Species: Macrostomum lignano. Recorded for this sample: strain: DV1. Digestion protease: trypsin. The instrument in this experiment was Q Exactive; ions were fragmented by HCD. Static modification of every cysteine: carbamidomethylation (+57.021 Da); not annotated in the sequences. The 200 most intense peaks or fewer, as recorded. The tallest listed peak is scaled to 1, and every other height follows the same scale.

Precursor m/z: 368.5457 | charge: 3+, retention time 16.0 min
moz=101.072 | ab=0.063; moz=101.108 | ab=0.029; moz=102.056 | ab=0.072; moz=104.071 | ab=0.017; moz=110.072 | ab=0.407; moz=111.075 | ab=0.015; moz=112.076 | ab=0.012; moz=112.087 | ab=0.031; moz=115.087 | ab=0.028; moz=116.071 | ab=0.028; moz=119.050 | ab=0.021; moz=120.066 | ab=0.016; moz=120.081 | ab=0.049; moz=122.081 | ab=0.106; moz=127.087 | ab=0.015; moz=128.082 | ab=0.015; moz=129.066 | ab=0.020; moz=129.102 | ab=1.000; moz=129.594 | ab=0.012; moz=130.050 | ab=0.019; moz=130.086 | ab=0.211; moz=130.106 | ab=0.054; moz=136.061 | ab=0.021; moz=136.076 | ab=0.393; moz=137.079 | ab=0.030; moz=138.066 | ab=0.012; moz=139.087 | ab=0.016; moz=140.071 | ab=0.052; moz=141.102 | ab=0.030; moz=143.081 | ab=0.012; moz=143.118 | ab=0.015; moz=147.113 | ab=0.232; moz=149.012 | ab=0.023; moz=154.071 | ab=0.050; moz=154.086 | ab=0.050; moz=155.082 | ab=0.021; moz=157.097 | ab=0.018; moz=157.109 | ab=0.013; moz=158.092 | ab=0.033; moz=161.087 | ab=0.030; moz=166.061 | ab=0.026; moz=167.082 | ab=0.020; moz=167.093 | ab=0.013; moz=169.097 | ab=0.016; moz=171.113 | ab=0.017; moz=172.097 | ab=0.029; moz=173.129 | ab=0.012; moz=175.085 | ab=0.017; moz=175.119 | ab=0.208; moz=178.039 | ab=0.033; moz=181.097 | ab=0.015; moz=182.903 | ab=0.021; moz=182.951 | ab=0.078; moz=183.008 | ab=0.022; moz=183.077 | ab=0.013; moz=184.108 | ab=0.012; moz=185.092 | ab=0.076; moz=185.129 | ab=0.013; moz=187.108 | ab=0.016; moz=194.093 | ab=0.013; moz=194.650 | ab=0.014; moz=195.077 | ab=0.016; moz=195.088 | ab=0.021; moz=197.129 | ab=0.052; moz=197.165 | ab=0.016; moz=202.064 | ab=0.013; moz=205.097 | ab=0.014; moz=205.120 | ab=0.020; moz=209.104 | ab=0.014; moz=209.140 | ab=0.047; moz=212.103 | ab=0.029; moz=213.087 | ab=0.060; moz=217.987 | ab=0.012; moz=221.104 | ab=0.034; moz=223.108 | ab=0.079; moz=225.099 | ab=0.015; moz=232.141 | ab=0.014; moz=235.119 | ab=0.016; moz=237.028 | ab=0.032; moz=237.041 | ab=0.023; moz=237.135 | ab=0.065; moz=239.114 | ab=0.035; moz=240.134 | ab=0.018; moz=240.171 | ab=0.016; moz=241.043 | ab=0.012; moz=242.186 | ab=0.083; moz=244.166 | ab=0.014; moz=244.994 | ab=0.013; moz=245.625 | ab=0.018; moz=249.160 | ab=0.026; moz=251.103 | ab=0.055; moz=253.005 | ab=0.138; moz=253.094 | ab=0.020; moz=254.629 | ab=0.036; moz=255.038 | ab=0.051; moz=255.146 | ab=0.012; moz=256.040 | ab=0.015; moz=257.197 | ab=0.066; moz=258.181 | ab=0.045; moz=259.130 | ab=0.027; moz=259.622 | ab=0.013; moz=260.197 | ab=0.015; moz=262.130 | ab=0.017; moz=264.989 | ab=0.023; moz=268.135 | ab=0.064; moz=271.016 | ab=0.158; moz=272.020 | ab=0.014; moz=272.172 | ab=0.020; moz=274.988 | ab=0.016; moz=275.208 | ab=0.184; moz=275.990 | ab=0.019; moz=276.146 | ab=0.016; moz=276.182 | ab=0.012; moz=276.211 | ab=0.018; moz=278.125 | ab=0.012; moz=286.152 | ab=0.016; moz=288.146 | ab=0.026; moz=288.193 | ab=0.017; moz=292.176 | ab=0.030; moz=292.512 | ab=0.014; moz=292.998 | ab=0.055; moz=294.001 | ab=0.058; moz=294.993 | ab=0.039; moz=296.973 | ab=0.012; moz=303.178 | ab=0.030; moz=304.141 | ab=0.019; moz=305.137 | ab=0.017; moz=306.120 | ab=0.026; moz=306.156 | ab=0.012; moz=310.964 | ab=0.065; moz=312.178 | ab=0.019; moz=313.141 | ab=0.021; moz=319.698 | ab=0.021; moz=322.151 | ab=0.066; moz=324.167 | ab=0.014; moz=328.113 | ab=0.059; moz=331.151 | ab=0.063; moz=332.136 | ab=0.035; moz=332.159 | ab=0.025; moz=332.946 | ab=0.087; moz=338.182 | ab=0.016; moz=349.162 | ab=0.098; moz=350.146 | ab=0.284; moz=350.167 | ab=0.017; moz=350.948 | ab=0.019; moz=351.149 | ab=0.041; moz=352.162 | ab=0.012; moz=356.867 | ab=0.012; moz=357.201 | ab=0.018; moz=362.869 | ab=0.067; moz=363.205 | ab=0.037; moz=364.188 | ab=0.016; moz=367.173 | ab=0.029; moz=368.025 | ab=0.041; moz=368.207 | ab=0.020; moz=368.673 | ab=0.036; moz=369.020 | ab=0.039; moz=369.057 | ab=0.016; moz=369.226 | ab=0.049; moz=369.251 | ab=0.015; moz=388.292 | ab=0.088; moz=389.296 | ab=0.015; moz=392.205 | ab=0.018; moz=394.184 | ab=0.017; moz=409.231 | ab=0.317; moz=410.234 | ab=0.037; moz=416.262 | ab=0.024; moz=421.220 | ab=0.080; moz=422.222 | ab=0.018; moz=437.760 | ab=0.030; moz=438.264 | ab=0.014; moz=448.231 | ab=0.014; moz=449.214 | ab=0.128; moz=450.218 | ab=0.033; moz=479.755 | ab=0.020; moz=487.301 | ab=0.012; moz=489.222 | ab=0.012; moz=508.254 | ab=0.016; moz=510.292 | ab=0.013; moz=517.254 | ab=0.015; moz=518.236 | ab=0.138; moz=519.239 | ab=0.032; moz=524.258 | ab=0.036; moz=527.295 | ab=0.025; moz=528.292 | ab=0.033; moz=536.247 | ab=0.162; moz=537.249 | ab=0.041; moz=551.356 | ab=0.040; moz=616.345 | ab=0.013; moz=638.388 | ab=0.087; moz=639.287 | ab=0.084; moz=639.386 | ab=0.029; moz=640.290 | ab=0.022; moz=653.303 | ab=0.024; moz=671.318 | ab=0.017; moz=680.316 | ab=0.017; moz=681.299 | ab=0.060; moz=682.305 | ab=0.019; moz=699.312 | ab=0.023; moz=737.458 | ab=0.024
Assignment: QTHVSYIKK
P(correct): 99%
Share of listed intensity explained: 45%; Bonds covered: 7 of 8; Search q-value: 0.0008; Precursor neutral mass: 1102.615 Da; Residues the ladder does not order: Q1-T2
Annotation: 101.072 -> a1+; 101.108 -> imm(K); 110.072 -> imm(H); 111.075 -> imm(H) isotope; 129.102 -> y1-H2O+; 129.594 -> y2-NH3++; 130.086 -> y1-NH3+; 136.076 -> imm(Y); 137.079 -> imm(Y) isotope; 147.113 -> y1+; 175.085 -> b3-H2O++; 194.650 -> y3++; 212.103 -> b2-H2O+; 213.087 -> b2-NH3+; 257.197 -> y2-H2O+; 258.181 -> y2-NH3+; 268.135 -> b5-H2O++; 275.208 -> y2+; 276.182 -> y4++; 292.176 -> y7+++; 292.512 -> y7+++ isotope; 306.156 -> HVS-H2O internal; 319.698 -> y5++; 324.167 -> HVS internal; 338.182 -> THV internal; 349.162 -> b3-H2O+; 350.146 -> b3-NH3+; 350.167 -> b3-H2O+ isotope; 351.149 -> b3-NH3+ isotope; 362.869 -> precursor-NH3+++; 363.205 -> precursor-NH3+++ isotope; 364.188 -> SYI internal; 388.292 -> y3+; 389.296 -> y3+ isotope; 437.760 -> y7++; 438.264 -> y7++ isotope; 448.231 -> b4-H2O+; 449.214 -> b4-NH3+; 450.218 -> b4-NH3+ isotope; 536.247 -> b5-NH3+; 537.249 -> b5-NH3+ isotope; 551.356 -> y4+; 638.388 -> y5+; 639.386 -> y5+ isotope; 699.312 -> b6-NH3+; 737.458 -> y6+
Apparently also in the isolation window: DHVHEAIQR/3 at m/z 368.86, with 175.119 -> y1+; 253.094 -> b2+; 303.178 -> y2+; 352.162 -> b3+; 416.262 -> y3+; 487.301 -> y4+; 489.222 -> b4+; 616.345 -> y5+